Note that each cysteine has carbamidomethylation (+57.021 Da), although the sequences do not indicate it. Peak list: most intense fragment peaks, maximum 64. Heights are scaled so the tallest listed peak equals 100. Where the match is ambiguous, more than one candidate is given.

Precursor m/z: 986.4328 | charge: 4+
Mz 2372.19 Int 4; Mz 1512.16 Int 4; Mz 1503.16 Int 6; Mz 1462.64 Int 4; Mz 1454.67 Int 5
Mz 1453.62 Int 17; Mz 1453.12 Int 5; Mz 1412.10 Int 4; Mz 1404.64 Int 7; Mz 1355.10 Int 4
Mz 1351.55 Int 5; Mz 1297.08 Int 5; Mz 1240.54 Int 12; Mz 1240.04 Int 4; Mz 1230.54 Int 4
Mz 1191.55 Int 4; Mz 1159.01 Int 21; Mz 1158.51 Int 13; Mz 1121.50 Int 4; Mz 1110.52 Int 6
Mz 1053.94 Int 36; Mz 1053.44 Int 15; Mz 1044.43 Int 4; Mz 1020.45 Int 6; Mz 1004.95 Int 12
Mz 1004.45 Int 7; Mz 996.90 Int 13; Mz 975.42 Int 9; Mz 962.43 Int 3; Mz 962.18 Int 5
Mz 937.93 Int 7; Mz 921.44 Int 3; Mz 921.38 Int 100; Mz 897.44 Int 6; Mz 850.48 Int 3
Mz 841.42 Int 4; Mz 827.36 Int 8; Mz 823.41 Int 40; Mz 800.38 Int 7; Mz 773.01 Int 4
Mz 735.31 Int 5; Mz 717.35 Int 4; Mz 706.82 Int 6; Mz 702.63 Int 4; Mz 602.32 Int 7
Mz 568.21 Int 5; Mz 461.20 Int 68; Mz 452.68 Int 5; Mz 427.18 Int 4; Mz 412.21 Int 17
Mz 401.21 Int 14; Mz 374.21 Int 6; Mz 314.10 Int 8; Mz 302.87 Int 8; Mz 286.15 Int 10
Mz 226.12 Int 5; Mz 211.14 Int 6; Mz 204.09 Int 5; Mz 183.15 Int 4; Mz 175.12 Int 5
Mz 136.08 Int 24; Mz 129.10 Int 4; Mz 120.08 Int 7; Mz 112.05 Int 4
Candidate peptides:
1. RESKEQQEDSSATS[Phospho]FSDLPLYLDDTVPQQS[Phospho]PER - very low
2. RESKEQQEDSS[Phospho]ATSFSDLPLYLDDTVPQQS[Phospho]PER - very low
3. RESKEQQEDS[Phospho]SATSFSDLPLYLDDTVPQQS[Phospho]PER - very low
4. RESKEQQEDSSATSFS[Phospho]DLPLYLDDTVPQQS[Phospho]PER - very low
These differ only in where the modification sits.
Fragment annotation for the leading candidate: 175.12 y1 +R, 401.21 y3 +PE, 568.21 y4 +S[Phospho], 921.38 y7 +PQQ, 461.20 y7²⁺, 1020.45 y8 +V, 1121.50 y9 +T, 1351.55 y11 +DD, 286.15 b2 +RE, 996.90 b17²⁺, 1053.44 b18²⁺ +L, 702.63 b18³⁺, 1158.51 b20²⁺ +PL, 1240.04 b21²⁺ +Y, 823.41 y7-H3PO4, 412.21 y7-H3PO4²⁺, 452.68 y7-NH3²⁺, 1004.45 b18-H3PO4²⁺, 1044.43 b18-H2O²⁺, 1453.12 b25-H2O²⁺, 1453.62 b25-NH3²⁺, 1503.16 b26-NH3²⁺, 183.15 int(LP-CO), 211.14 int(LP), 226.12 int(PQ), 374.21 int(PLY), 602.32 int(PLYLD), 717.35 int(PLYLDD), 120.08 immonium F, 136.08 immonium Y, 1004.95 b18-H3PO4²⁺+i, 1053.94 b18²⁺+i, 1159.01 b20²⁺+i

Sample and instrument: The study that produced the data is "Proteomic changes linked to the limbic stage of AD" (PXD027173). Biological source: Homo sapiens. Recorded for this sample: material: brain tissue, entorhinal cortex; clinical group: Alzheimer's disease (Braak stage III-IV); extract: Fe(III)-IMAC phosphopeptide enrichment. Protein digestion was performed with trypsin. Instrument: Q Exactive HF; fragmentation: HCD.